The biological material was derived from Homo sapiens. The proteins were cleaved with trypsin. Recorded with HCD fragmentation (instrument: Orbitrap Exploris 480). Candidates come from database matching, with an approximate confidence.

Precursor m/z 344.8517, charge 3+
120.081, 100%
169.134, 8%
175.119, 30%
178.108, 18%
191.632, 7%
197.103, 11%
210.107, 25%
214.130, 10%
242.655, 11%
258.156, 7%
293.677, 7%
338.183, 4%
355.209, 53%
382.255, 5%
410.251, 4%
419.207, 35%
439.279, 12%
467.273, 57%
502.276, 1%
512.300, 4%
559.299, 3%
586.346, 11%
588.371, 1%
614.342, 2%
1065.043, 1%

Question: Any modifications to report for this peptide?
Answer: Yes (oxidation on M8).

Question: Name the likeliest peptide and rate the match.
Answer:
- GRPVGFPM(+15.99)R [99%]

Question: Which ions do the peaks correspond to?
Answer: 120.081 (imm F), 175.119 (y1), 178.108 (y3-CH4SO²⁺), 197.103 (b2-NH3), 210.107 (y3²⁺), 214.130 (b2), 258.156 (y2-CH4SO), 355.209 (y3-CH4SO), 382.255 (a4), 410.251 (b4), 419.207 (y3), 439.279 (a5), 467.273 (b5), 502.276 (y4-CH4SO), 559.299 (y5-CH4SO), 586.346 (a6), 614.342 (b6)

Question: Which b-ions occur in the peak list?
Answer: b2, b4, b5 and b6.

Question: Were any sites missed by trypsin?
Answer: Zero.

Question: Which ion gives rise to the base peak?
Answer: The signal at m/z 120.081 is annotated imm F: the immonium ion of phenylalanine.